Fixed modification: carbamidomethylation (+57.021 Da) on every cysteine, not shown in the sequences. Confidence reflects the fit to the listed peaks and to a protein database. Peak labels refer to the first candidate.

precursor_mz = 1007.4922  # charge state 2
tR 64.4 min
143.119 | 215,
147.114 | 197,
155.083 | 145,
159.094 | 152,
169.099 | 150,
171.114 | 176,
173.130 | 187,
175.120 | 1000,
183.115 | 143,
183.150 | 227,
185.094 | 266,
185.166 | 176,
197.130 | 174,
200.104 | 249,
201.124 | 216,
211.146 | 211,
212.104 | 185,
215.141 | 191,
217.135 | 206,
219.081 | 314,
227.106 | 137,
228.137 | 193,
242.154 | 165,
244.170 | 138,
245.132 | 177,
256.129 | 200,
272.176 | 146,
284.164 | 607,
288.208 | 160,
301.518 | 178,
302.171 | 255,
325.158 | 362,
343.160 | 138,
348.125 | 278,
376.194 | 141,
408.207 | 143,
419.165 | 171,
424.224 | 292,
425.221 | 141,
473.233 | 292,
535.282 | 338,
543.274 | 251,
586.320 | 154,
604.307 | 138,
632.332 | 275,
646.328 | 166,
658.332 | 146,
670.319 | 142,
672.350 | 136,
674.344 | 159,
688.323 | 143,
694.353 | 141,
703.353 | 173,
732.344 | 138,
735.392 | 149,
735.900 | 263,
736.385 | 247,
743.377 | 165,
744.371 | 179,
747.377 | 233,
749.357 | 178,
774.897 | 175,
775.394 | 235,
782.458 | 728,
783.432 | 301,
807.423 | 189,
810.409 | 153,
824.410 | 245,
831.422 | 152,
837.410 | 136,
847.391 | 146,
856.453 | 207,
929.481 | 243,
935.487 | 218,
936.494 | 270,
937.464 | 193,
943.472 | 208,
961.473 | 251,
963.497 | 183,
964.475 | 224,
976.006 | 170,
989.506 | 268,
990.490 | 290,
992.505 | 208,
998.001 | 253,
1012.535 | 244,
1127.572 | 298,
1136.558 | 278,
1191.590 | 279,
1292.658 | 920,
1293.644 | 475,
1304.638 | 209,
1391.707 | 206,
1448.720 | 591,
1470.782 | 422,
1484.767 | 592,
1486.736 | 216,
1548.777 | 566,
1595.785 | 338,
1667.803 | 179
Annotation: 175.120 is y1, 632.332 is y5, 747.377 is y6, 1136.558 is y9, 1292.658 is y11, 1391.707 is y12, 1448.720 is y13, 1595.785 is y14, 219.081 is b2, 348.125 is b3, 419.165 is b4, 989.506 is y8-H2O, 990.490 is y8-NH3, 155.083 is b2-CH4SO
First choice: M[Oxidation]AEAFGVGVEFIDQELSR
P(correct): 99%
PTMs: oxidation on M1
Bond coverage: 10 of 17
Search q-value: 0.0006
Stretches of unproven order: M1-A2, G8-V9, E10-I12, Q14-S17

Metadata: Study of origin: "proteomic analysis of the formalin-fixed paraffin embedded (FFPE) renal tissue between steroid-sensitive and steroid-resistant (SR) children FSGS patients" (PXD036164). Biological source: Homo sapiens. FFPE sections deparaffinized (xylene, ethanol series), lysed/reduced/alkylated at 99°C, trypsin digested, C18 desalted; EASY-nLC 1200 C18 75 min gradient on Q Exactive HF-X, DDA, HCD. Conditions of this sample: material: kidney biopsy, formalin-fixed paraffin-embedded; clinical group: focal segmental glomerulosclerosis (children). Protein cleavage by trypsin. Fragmentation by HCD.